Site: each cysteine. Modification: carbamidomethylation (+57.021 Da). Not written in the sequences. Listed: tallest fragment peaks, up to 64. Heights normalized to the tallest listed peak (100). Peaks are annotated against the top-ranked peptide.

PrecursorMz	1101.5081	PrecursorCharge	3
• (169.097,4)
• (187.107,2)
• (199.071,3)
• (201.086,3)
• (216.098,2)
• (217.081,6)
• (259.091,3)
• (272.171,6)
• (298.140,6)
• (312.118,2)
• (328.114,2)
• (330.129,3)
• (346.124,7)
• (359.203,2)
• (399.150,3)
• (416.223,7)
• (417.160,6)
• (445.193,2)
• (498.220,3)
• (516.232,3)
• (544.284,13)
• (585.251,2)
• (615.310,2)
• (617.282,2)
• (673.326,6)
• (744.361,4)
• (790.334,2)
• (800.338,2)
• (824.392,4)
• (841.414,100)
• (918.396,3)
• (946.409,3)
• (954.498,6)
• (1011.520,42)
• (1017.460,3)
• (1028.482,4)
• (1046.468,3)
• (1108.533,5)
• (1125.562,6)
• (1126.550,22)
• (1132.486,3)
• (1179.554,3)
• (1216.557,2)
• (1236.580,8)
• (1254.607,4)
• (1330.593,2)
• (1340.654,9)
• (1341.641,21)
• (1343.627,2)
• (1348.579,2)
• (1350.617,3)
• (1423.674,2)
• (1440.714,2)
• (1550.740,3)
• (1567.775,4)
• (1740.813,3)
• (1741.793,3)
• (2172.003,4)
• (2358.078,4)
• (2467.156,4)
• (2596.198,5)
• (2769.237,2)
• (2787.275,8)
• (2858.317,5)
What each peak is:
* 841.41 = y8
* 1011.52 = y10
* 544.28 = y5
* 1340.65 = y13
* 2787.28 = y26
* 416.22 = y4
* 346.12 = internal-SEE
* 1125.56 = y11
* 954.50 = y9
* 272.17 = y2
* 673.33 = y6
* 217.08 = internal-SE
* 417.16 = internal-SEEA
* 298.14 = b3-H2O
* 1108.53 = y11-NH3
* 2858.32 = y27
* 2596.20 = y24-NH3
* 744.36 = y7
* 2467.16 = y23-H2O
* 824.39 = y8-NH3
* 169.10 = b2-H2O
* 1567.78 = y15
* 330.13 = internal-EEA
* 259.09 = internal-EE
* 199.07 = internal-SE-H2O
* 1550.74 = y15-NH3
* 1132.49 = b10
* 516.23 = b5
* 946.41 = b9
* 498.22 = b5-H2O
* 201.09 = internal-EA
* 216.10 = internal-SQ
* 312.12 = internal-EEA-H2O
* 187.11 = b2
* 585.25 = b6-H2O
* 328.11 = internal-SEE-H2O
* 359.20 = y3
* 800.34 = b8-H2O
* 445.19 = b4
Top hit: VSEEASSQQWDTSKGDQVSQNGLPAEQGSPR
Reliability: almost certain, 99%
Modifications: none; Chemical formula: C135H212N42O55; Intensity explained: 73%; Cleavages seen: 17 of 30; Measured neutral mass: 3301.502 Da

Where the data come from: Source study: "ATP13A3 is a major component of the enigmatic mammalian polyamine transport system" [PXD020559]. Sample from Cricetulus griseus. Experimental condition: strain: CHO cells; material: cells; extract: membrane fraction. The digestion used trypsin. Spectrometer: Q Exactive HF. Where isotope peaks gave a fragment's charge, it was converted to its singly charged m/z.